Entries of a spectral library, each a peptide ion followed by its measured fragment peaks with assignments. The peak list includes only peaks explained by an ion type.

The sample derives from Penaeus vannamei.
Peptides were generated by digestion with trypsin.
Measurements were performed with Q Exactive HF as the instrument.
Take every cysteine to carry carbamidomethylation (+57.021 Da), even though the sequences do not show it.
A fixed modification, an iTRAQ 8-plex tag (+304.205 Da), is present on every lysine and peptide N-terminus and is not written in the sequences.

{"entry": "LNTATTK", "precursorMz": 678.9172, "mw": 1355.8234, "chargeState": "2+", "msms": [[390.30, 179, "a1"], [418.29, 999, "b1"], [451.31, 902, "y1"], [532.34, 457, "b2"], [552.37, 269, "y2"], [633.38, 224, "b3"], [653.41, 301, "y3"], [669.92, 198, "precursor-H2O^2"], [670.41, 255, "precursor-NH3^2"], [704.43, 231, "b4"], [724.45, 182, "y4"], [805.48, 157, "b5"], [825.50, 210, "y5"], [939.54, 371, "y6"]]}
Chance of being right: 99%

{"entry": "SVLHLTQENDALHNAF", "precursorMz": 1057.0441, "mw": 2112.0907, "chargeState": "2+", "msms": [[110.07, 999, "Imm-H"], [251.15, 160, "internal-LH"], [252.11, 381, "internal-HN"], [323.15, 140, "internal-HNA"], [392.24, 363, "b1"], [436.23, 88, "internal-ALHN"], [463.31, 118, "a2"], [471.19, 150, "y4-NH3"], [473.30, 124, "b2-H2O"], [488.22, 406, "y4"], [491.31, 352, "b2"], [604.39, 426, "b3"], [721.38, 560, "b10^2"], [723.44, 87, "b4-H2O"], [741.45, 372, "b4"], [748.39, 102, "b11-NH3^2"], [756.90, 488, "b11^2"], [813.44, 115, "b12^2"], [854.54, 233, "b5"], [881.97, 100, "b13^2"], [938.99, 250, "b14^2"], [1048.54, 101, "precursor-NH3^2"], [1441.73, 273, "b10"], [1512.79, 154, "b11"], [1625.87, 185, "b12"]]}
Chance of being right: 99%